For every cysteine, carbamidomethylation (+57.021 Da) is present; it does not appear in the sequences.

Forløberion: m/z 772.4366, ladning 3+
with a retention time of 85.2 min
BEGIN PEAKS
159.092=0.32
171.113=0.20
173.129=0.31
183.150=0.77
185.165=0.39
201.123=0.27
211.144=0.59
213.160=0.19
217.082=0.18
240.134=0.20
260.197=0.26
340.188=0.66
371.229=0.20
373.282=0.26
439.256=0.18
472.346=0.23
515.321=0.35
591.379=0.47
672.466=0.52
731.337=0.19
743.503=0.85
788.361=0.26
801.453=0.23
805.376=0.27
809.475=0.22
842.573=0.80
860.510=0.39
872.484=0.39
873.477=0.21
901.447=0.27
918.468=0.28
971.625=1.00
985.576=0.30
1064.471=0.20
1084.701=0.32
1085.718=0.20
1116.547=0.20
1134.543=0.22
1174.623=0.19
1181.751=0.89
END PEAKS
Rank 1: VSAQNTFGISEPLEVASIVIIK
P(correct): 99%
PTMs: none | Calculated mass: 2314.2784 Da | Error: +4.1 ppm | Intensity explained: 69% | From protein: Titin (Ttn, A2ASS6) | Taxon: Mus musculus | Residues whose order the peaks leave open: V1-I9, S10-E11, L13-E14, S17-I18, I21-K22
Matched peaks:
BEGIN PEAKS
159.092=0.32 ?
171.113=0.20 internal-GI
173.129=0.31 internal-IS-CO
183.150=0.77 internal-PL-CO
185.165=0.39 internal-IV-CO
201.123=0.27 internal-IS
211.144=0.59 internal-PL
213.160=0.19 internal-IV
217.082=0.18 internal-SE
240.134=0.20 b3-H2O
260.197=0.26 y2
340.188=0.66 internal-EPL
371.229=0.20 internal-VASI
373.282=0.26 y3
439.256=0.18 internal-PLEV
472.346=0.23 y4
515.321=0.35 ?
591.379=0.47 y11^2+
672.466=0.52 y6
731.337=0.19 b7-NH3
743.503=0.85 y7
788.361=0.26 b8-NH3
801.453=0.23 ?
805.376=0.27 ?
809.475=0.22 ?
842.573=0.80 y8
860.510=0.39 ?
872.484=0.39 ?
873.477=0.21 ?
901.447=0.27 b9-NH3
918.468=0.28 b9
971.625=1.00 ?
985.576=0.30 ?
1064.471=0.20 ?
1084.701=0.32 y10
1085.718=0.20 ?
1116.547=0.20 ?
1134.543=0.22 b11
1174.623=0.19 ?
1181.751=0.89 y11
END PEAKS

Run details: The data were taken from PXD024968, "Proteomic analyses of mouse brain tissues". In terms of species, the sample is from Mus musculus. Protease for the digest: trypsin. Fragmentation was carried out by HCD, with Q Exactive HF as the instrument.